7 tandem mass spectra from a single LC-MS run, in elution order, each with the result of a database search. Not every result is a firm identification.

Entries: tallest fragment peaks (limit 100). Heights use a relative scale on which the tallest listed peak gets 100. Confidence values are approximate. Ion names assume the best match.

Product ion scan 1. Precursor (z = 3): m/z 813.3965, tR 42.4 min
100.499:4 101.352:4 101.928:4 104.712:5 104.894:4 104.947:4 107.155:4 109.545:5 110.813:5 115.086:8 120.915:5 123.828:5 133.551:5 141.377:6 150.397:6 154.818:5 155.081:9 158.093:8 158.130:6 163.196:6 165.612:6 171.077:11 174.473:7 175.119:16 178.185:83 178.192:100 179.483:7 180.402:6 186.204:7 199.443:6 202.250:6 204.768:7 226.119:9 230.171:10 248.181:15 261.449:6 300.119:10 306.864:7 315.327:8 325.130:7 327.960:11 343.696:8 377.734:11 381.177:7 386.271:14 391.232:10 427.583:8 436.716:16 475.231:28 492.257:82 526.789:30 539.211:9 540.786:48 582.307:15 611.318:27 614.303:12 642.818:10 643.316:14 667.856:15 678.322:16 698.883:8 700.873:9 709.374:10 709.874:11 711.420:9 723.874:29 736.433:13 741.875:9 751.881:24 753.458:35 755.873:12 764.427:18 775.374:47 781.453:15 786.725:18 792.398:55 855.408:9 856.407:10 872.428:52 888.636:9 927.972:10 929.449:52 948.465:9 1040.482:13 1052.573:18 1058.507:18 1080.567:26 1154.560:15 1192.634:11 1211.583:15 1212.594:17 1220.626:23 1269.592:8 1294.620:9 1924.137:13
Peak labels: [(158.093, "y1-NH3"), (175.119, "y1"), (230.171, "cleaved tag"), (300.119, "internal-P[Oxidation]GE"), (381.177, "internal-PPGE"), (386.271, "b1"), (391.232, "b6++"), (436.716, "y8++"), (475.231, "y4-NH3"), (492.257, "y4"), (540.786, "b9++"), (614.303, "b10++"), (642.818, "b11++"), (643.316, "b11++ 13C"), (678.322, "y6"), (753.458, "a6"), (764.427, "b6-NH3"), (775.374, "y7"), (781.453, "b6"), (855.408, "y8-NH3"), (872.428, "y8"), (929.449, "y9"), (1040.482, "y10-NH3"), (1052.573, "a9"), (1080.567, "b9"), (1154.560, "y11"), (1211.583, "y12"), (1212.594, "y12 13C"), (1220.626, "b11-CH4SO"), (1294.620, "y13-CH4SO")]
Match: [TMT6plex]-RGPP[Oxidation]GAP[Oxidation]GEM[Oxidation]GPQGPPGEP[Oxidation]GFR
ID confidence: likely, 70%
Also possible: n/a

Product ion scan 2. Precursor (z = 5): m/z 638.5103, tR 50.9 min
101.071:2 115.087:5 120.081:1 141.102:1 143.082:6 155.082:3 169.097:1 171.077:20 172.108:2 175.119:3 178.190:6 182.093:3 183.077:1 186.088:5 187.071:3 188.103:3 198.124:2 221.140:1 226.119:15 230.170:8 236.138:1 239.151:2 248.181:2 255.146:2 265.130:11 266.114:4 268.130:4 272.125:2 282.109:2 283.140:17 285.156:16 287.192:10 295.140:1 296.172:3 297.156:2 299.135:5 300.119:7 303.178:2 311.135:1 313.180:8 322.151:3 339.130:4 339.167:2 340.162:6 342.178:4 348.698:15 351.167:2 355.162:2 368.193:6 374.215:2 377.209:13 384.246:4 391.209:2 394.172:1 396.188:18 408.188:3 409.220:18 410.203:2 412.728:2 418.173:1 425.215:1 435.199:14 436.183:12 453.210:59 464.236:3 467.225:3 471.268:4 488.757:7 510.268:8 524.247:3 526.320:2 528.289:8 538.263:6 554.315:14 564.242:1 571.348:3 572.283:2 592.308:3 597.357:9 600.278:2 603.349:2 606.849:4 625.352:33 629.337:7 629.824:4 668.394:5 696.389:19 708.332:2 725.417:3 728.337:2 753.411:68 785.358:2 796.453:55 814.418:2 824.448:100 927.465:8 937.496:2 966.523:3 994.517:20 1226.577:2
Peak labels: [(101.071, "imm. Q"), (120.081, "imm. F"), (175.119, "y1"), (226.119, "internal-GPA"), (230.170, "cleaved tag"), (236.138, "y5++"), (268.130, "internal-PP[Oxidation]G"), (282.109, "internal-GEP[Oxidation]-H2O"), (283.140, "internal-GPQ"), (287.192, "b1"), (297.156, "internal-PAGA"), (299.135, "internal-P[Oxidation]GQ"), (300.119, "internal-GEP[Oxidation]"), (303.178, "y3"), (339.167, "internal-PP[Oxidation]GA"), (340.162, "internal-GPQG"), (355.162, "internal-PAGE"), (374.215, "y4"), (384.246, "b2"), (396.188, "internal-P[Oxidation]GPQ"), (410.203, "internal-PP[Oxidation]GAA"), (453.210, "internal-P[Oxidation]GPQG"), (464.236, "y10++"), (467.225, "internal-PP[Oxidation]GAAG"), (471.268, "y5"), (526.320, "a4"), (528.289, "y6"), (554.315, "b4"), (597.357, "a5"), (600.278, "internal-P[Oxidation]GPQGF"), (625.352, "b5"), (629.337, "y7"), (668.394, "a6"), (696.389, "b6"), (725.417, "a7"), (753.411, "b7"), (796.453, "a8"), (814.418, "y9"), (824.448, "b8"), (927.465, "y10"), (937.496, "b9"), (966.523, "a10"), (994.517, "b10"), (1226.577, "y13")]
Match: [TMT6plex]-GPP[Oxidation]GAAGAP[Oxidation]GPQGFQGPAGEP[Oxidation]GEP[Oxidation]GQTGPAGAR
ID confidence: likely, 70%
Also possible: n/a

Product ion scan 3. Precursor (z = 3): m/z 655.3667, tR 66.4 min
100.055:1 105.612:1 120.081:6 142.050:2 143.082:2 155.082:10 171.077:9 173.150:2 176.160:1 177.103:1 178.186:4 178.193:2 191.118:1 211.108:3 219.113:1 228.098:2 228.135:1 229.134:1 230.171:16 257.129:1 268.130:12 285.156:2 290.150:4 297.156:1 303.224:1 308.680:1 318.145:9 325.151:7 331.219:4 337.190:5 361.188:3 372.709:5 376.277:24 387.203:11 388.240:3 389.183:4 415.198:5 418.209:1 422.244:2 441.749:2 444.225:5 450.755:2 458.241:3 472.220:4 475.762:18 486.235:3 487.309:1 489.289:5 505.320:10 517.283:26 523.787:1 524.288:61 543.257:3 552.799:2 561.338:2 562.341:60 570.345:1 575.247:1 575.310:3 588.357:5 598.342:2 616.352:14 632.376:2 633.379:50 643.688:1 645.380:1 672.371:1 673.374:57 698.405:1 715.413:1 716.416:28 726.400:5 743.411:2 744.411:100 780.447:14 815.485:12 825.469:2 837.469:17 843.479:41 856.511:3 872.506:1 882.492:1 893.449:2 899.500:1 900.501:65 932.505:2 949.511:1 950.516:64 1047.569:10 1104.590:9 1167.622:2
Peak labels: -
Match: unidentified

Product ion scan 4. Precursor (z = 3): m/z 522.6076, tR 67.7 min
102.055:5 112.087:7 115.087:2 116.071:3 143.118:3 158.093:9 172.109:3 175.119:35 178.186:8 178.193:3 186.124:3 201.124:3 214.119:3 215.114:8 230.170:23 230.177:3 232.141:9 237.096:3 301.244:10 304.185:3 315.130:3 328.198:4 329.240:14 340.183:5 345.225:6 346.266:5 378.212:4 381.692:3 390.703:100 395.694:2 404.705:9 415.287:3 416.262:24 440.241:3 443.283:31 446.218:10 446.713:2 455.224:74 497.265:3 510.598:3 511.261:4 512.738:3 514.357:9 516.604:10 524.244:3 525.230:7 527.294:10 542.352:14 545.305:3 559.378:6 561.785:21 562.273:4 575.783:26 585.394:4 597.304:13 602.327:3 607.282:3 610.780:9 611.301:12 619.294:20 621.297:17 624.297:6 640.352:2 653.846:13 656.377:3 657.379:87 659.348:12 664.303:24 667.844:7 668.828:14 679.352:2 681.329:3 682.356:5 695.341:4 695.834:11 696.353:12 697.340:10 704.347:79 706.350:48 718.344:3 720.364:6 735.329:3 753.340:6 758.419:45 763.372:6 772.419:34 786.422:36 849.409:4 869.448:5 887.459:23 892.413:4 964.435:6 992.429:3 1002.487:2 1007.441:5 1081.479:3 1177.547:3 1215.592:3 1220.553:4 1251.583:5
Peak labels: [(102.055, "imm. E"), (112.087, "imm. R-NH3"), (158.093, "y1-NH3"), (175.119, "y1"), (186.124, "internal-NV-CO"), (214.119, "internal-NV"), (215.114, "y2-NH3"), (230.170, "cleaved tag"), (232.141, "y2"), (301.244, "a1"), (315.130, "internal-GGEA"), (328.198, "y3-NH3"), (329.240, "b1"), (345.225, "y3"), (415.287, "a2"), (416.262, "y4"), (443.283, "b2"), (446.218, "y9-H2O++"), (446.713, "y9-NH3++"), (455.224, "y9++"), (512.738, "y10++"), (514.357, "a3"), (516.604, "precursor-H2O+++"), (527.294, "y5-H2O"), (542.352, "b3"), (545.305, "y5"), (562.273, "y11++"), (602.327, "y6"), (610.780, "y12-NH3++"), (619.294, "y12++"), (640.352, "b4-NH3"), (657.379, "b4"), (659.348, "y7"), (758.419, "y8"), (892.413, "y9-NH3"), (1007.441, "y10-NH3"), (1220.553, "y12-NH3")]
Match: [TMT6plex]-VNVDEVGGEALGR + a sodium ion in place of a proton (+21.982 Da) (site open)
ID confidence: probable, 90%
Also possible: n/a
Organism: Homo sapiens

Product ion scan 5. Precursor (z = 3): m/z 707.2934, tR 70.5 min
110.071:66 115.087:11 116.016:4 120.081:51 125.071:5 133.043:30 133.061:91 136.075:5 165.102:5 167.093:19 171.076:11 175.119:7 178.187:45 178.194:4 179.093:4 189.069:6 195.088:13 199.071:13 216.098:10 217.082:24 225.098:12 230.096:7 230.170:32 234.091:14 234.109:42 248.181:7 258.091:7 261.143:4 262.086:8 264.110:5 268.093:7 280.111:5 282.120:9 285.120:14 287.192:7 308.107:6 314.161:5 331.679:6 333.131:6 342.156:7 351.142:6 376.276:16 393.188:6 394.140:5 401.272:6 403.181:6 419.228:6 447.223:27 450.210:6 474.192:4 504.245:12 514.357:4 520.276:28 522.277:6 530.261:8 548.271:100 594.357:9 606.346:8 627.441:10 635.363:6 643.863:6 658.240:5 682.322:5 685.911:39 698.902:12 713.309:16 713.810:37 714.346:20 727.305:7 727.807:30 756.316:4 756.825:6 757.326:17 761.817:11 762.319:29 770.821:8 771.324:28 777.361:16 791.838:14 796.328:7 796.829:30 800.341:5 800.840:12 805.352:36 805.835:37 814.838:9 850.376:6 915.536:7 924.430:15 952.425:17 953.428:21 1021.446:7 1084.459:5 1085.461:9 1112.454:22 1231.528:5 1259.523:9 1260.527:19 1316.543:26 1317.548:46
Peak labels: [(110.071, "imm. H"), (120.081, "imm. F"), (133.043, "imm. C(cam)"), (133.061, "y1"), (216.098, "y2-H2O"), (217.082, "y2-NH3"), (230.170, "cleaved tag"), (234.109, "y2"), (264.110, "internal-GHS-H2O"), (282.120, "internal-GHS"), (287.192, "b1"), (342.156, "internal-FGH"), (394.140, "y3"), (419.228, "a2"), (447.223, "b2"), (520.276, "a3"), (530.261, "b3-H2O"), (548.271, "b3"), (727.305, "b10++"), (761.817, "b11-H2O++"), (770.821, "b11++"), (777.361, "a5"), (805.352, "b5"), (924.430, "a6"), (952.425, "b6"), (1084.459, "a7"), (1112.454, "b7"), (1231.528, "a8"), (1259.523, "b8"), (1316.543, "b9")]
Match: [TMT6plex]-GC[Carbamidomethyl]TPC[Carbamidomethyl]FC[Carbamidomethyl]FGHSSVC[Carbamidomethyl]TN
ID confidence: confident, 99%
Also possible: n/a
Molecular formula: C84[13C]4H131N24[15N]O28S4
Calculated mass: 2118.8583 Da
Precursor mass error: +0.0 ppm
Organism: Homo sapiens
Cleavage: one end was not made by the enzyme

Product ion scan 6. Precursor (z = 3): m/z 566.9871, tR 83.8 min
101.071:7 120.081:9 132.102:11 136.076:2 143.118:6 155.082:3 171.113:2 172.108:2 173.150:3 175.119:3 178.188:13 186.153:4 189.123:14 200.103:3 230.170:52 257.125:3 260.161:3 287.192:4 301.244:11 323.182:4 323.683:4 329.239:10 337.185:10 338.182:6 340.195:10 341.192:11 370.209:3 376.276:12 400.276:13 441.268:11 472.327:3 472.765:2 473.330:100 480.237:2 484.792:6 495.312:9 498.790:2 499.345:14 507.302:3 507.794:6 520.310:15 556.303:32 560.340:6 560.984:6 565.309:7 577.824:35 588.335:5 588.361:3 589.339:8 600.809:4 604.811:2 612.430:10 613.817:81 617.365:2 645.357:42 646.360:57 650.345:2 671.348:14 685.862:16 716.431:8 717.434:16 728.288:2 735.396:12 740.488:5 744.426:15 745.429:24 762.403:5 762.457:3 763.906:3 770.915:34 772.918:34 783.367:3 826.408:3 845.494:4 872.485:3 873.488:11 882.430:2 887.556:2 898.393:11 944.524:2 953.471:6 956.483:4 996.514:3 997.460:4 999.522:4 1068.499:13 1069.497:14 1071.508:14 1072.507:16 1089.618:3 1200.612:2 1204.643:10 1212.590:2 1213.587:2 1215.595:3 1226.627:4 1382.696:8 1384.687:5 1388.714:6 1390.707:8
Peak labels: [(101.071, "imm. Q"), (120.081, "imm. F"), (230.170, "cleaved tag"), (301.244, "a1"), (329.239, "b1"), (376.276, "y1"), (400.276, "b2"), (473.330, "y2"), (480.237, "y6++"), (499.345, "b3"), (560.984, "precursor-H2O+++"), (588.361, "y3"), (600.809, "y8++"), (612.430, "b4"), (650.345, "y9++"), (685.862, "y10++"), (740.488, "b5"), (887.556, "b6"), (1200.612, "y8"), (1226.627, "b9")]
Match: [TMT6plex]-VAVIQFSDDPK[TMT6plex] with a sodium ion in place of a proton (+21.982 Da); the site is not settled
ID confidence: probable, 90%
Also possible: n/a
Organism: Homo sapiens

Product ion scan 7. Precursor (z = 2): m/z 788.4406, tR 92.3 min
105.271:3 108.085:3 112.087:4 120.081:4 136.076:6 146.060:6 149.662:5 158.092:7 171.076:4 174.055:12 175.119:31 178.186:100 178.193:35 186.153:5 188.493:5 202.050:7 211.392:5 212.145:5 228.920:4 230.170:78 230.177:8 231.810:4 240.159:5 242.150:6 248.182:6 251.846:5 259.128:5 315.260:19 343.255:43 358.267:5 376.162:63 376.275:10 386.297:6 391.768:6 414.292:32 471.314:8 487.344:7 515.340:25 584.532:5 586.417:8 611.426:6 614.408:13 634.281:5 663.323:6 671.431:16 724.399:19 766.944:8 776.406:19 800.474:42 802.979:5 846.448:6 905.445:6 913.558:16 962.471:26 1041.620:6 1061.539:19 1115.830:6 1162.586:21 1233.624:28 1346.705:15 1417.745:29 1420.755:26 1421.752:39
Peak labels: [(112.087, "imm. R-NH3"), (158.092, "y1-NH3"), (175.119, "y1"), (230.170, "cleaved tag"), (242.150, "internal-LQ"), (315.260, "a1"), (343.255, "b1"), (376.162, "y2-NH3"), (386.297, "a2"), (414.292, "b2"), (487.344, "a3"), (515.340, "b3"), (586.417, "a4"), (614.408, "b4"), (663.323, "y5"), (671.431, "b5"), (776.406, "y6"), (800.474, "b6"), (905.445, "y7"), (913.558, "b7"), (962.471, "y8"), (1041.620, "b8"), (1061.539, "y9"), (1162.586, "y10"), (1233.624, "y11")]
Match: [TMT6plex]-LATVGELQAAW[Dioxidation]R
ID confidence: probable, 90%
Also possible: n/a
Molecular formula: C67[13C]4H115N18[15N]O21
Calculated mass: 1574.8619 Da
Precursor mass error: +3.0 ppm
Organism: Homo sapiens

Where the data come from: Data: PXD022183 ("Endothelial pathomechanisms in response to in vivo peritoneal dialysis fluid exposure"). Sample: Homo sapiens. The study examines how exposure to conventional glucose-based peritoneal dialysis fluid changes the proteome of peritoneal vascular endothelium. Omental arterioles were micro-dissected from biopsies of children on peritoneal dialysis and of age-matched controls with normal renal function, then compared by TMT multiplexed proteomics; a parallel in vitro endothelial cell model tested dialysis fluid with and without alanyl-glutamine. Cleaved with trypsin. Precursors were fragmented using HCD; instrument: Q Exactive.